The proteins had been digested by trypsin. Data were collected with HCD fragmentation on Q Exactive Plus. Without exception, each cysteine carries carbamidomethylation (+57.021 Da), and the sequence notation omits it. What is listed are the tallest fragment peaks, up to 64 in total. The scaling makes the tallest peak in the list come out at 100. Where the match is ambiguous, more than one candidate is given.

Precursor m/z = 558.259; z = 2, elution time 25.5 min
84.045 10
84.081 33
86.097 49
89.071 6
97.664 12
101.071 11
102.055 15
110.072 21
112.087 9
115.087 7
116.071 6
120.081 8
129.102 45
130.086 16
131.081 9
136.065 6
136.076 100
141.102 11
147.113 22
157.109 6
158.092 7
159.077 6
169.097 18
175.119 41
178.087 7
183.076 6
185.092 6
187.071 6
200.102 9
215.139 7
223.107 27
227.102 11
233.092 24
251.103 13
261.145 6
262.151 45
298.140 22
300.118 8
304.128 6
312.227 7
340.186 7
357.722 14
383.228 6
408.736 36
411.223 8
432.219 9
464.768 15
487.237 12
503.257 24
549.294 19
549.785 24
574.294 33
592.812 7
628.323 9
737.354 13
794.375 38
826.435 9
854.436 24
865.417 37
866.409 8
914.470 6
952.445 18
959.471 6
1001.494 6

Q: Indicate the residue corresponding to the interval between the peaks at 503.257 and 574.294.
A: The two peaks differ by 71.037; this matches alanine (A), residue mass 71.037.

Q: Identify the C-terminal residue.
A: Arginine, written R.

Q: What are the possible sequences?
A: {"YSAGYAAAGQ[Deamidated]R": "very likely, 95%"}

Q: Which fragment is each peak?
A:
112.09 → immonium R-NH3
136.08 → immonium Y
157.11 → y1-H2O+
158.09 → y1-NH3+
175.12 → y1+
200.10 → int AAG
223.11 → a2+
233.09 → b2-H2O+
251.10 → b2+
304.13 → b3-H2O+
432.22 → y4+
503.26 → y5+
574.29 → y6+
737.35 → y7+
794.38 → y8+
865.42 → y9+
952.45 → y10+

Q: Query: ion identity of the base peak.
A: m/z 136.076 represents immonium Y, namely the immonium ion of tyrosine.